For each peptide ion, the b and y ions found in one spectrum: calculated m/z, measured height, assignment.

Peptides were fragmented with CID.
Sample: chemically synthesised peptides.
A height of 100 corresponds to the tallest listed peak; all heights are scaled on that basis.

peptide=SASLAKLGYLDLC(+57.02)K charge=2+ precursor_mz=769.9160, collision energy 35
246.108	3	b3
307.143	15	y2
359.193	2	b4
420.228	25	y3
430.230	12	b5
535.254	17	y4
555.305	6	y9(2+)
558.325	6	b6
560.306	2	b11(2+)
590.823	9	y10(2+)
616.848	1	b12(2+)
647.365	11	y11(2+)
648.339	16	y5
671.409	47	b7
690.881	40	y12(2+)
696.863	2	b13(2+)
726.400	8	y13(2+)
728.430	14	b8
811.402	21	y6
868.423	100	y7
891.493	12	b9
981.507	87	y8
1004.578	13	b10
1109.602	44	y9
1119.604	39	b11
1180.639	25	y10
1232.688	14	b12
1293.724	2	y11
1380.755	2	y12
1392.719	12	b13

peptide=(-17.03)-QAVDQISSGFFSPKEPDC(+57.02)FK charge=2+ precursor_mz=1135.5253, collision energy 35
397.172	16	b4
454.212	34	y3
525.230	44	b5
569.239	5	y4
638.314	71	b6
666.292	96	y5
701.329	2	y11(2+)
725.346	26	b7
729.840	2	y12(2+)
795.334	21	y6
802.883	2	b15(2+)
812.378	1	b8
816.872	6	y14(2+)
851.410	21	b16(2+)
869.400	3	b9
908.923	2	b17(2+)
923.429	10	y7
988.938	2	b18(2+)
994.957	2	y17(2+)
1016.468	11	b10
1020.482	100	y8
1044.491	4	y18(2+)
1062.473	2	b19(2+)
1080.009	1	y19(2+)
1107.514	50	y9
1163.537	3	b11
1250.569	3	b12
1254.582	29	y10
1347.622	1	b13
1401.651	9	y11
1458.672	18	y12
1545.704	14	y13
1604.759	34	b15
1632.736	24	y14
1745.820	3	y15
1816.839	10	b17

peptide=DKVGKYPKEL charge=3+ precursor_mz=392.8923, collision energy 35
132.102	5	y1
243.650	28	y4(2+)
244.129	15	b2
261.145	3	y2
264.661	5	b5(2+)
325.181	79	y5(2+)
343.198	18	b3
346.192	54	b6(2+)
400.219	3	b4
417.740	18	y7(2+)
458.766	18	b8(2+)
467.274	79	y8(2+)
486.292	100	y4
523.287	21	b9(2+)
528.314	36	b5
531.321	3	y9(2+)
649.356	15	y5
691.377	3	b6

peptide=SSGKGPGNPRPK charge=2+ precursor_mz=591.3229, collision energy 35
244.166	5	y2
360.188	9	b4
400.267	2	y3
411.733	4	y8(2+)
417.209	14	b5
469.744	6	b10(2+)
475.780	16	y9(2+)
497.319	37	y4
504.291	11	y10(2+)
514.262	7	b6
518.270	5	b11(2+)
547.807	6	y11(2+)
571.283	5	b7
611.362	4	y5
668.384	9	y6
685.326	11	b8
765.437	38	y7
782.379	2	b9
822.458	100	y8
938.480	14	b10
1007.574	2	y10

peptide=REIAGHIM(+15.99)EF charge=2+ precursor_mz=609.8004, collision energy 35
286.151	3	b2
295.129	2	y2
332.680	21	b6(2+)
375.168	5	y6(2+)
389.222	23	b7(2+)
399.235	6	b3
442.164	20	y3
462.740	68	b8(2+)
470.272	9	b4
527.294	100	b5
555.248	11	y4
664.353	38	b6
692.307	4	y5
749.329	16	y6
777.437	48	b7
820.366	6	y7
924.472	5	b8
933.450	1	y8

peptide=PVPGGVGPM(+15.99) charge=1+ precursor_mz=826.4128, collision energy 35
263.106	2	y2
320.127	4	y3
419.196	2	y4
476.217	2	y5
507.293	7	b6
564.314	5	b7
630.292	100	y7
661.367	1	b8

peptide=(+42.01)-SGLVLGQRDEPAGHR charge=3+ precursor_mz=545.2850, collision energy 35
175.119	2	y1
269.148	9	y5(2+)
300.155	21	b3
333.670	2	y6(2+)
369.199	3	y3
399.224	31	b4
440.236	4	y4
469.234	6	y8(2+)
484.762	2	b9(2+)
512.308	16	b5
533.263	24	y9(2+)
537.289	29	y5
561.774	51	y10(2+)
569.329	3	b6
597.809	2	b11(2+)
618.316	100	y11(2+)
633.328	3	b12(2+)
661.839	2	b13(2+)
666.332	3	y6
667.850	71	y12(2+)
697.388	1	b7
724.392	3	y13(2+)
752.903	8	y14(2+)
781.359	1	y7
853.489	1	b8
968.516	3	b9
1097.559	3	b10

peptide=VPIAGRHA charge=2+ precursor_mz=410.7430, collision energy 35
197.128	8	b2
227.114	1	y2
310.213	5	b3
312.682	10	y6(2+)
361.209	100	y7(2+)
366.219	11	b7(2+)
381.250	8	b4
383.215	2	y3
440.236	10	y4
511.274	20	y5
624.358	20	y6
721.410	2	y7

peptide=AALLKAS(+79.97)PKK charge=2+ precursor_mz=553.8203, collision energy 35
249.176	2	b5(2+)
256.166	81	b3
275.208	7	y2
305.652	1	y5(2+)
368.194	5	b7(2+)
369.250	60	b4
369.699	10	y6(2+)
372.261	100	y3
426.241	20	y7(2+)
480.768	25	b9(2+)
482.783	77	y8(2+)
497.345	19	b5
518.302	22	y9(2+)
539.259	40	y4
568.382	30	b6
610.296	58	y5
735.380	26	b7
738.391	86	y6
832.433	7	b8
851.475	49	y7
960.528	63	b9
964.559	10	y8

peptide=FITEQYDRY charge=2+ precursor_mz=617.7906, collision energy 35
261.160	16	b2
338.182	14	y2
362.207	7	b3
453.209	16	y3
487.714	16	y7(2+)
491.250	5	b4
527.254	29	b8(2+)
544.256	2	y8(2+)
744.331	27	y5
782.372	4	b6
873.374	19	y6
897.399	5	b7
974.421	100	y7
1053.500	9	b8
1087.505	1	y8

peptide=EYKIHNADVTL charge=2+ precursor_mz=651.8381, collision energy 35
233.150	19	y2
332.218	12	y3
441.738	4	y8(2+)
447.245	4	y4
486.233	12	b8(2+)
518.282	12	y5
534.292	12	b4
535.767	31	b9(2+)
586.291	100	b10(2+)
587.317	8	y10(2+)
632.325	15	y6
671.351	19	b5
769.384	15	y7
856.431	12	b7
882.468	12	y8
971.458	15	b8
1010.563	8	y9
1070.526	27	b9

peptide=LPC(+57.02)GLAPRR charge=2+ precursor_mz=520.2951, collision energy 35
175.119	17	y1
211.144	6	b2
250.159	1	y4(2+)
306.701	4	y5(2+)
331.220	5	y2
335.211	8	y6(2+)
371.175	8	b3
415.227	37	y7(2+)
428.196	23	b4
433.239	9	b8(2+)
463.753	100	y8(2+)
499.310	31	y4
541.280	6	b5
612.394	15	y5
669.415	11	y6
829.446	11	y7
865.471	30	b8
926.499	1	y8

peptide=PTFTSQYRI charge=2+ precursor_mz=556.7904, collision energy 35
199.108	20	b2
288.203	9	y2
290.166	3	y4(2+)
346.176	8	b3
384.206	3	y6(2+)
447.224	32	b4
451.266	23	y3
457.740	4	y7(2+)
491.243	92	b8(2+)
508.264	2	y8(2+)
534.256	10	b5
579.325	17	y4
662.314	6	b6
666.357	58	y5
767.405	61	y6
825.378	3	b7
914.473	100	y7
981.479	5	b8
1015.521	24	y8